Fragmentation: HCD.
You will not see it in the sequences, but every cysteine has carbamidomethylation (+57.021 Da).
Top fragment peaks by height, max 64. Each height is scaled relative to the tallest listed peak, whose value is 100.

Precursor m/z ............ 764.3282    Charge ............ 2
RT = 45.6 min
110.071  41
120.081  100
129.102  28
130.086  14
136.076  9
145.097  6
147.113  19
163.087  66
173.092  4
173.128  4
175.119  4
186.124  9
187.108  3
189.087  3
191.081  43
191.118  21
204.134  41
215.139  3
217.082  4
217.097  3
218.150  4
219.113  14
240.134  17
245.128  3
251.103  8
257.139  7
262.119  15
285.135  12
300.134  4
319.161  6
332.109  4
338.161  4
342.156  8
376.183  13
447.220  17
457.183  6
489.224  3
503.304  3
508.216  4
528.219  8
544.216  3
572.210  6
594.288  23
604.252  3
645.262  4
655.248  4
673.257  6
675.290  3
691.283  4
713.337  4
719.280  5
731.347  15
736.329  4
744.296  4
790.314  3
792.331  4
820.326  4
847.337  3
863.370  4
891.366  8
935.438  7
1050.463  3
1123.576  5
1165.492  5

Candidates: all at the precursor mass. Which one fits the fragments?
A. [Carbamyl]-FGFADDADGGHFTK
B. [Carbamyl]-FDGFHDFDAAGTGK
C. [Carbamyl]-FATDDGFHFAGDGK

Option: C; peptide: [Carbamyl]-FATDDGFHFAGDGK.

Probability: 0.99
Peak annotations: imm H at 110.071, imm F at 120.081, y1-H2O at 129.102, y1-NH3 at 130.086, int AT-CO at 145.097, y1 at 147.113, a1 at 163.087, int AT at 173.092, y2-H2O at 186.124, y2-NH3 at 187.108, int TD-CO at 189.087, b1 at 191.081, int FA-CO at 191.118, y2 at 204.134, int TD at 217.082, int FA at 219.113, int FH-CO at 257.139, b2 at 262.119, int FH at 285.135, y3 at 319.161, int TDD at 332.109, int GFH at 342.156, y4 at 376.183, y5 at 447.220, int DGFH at 457.183, int GFHF at 489.224, y6 at 594.288, b13(2+) at 691.283, y7-H2O at 713.337, y7 at 731.347, y9 at 935.438, y10 at 1050.463, y11 at 1165.492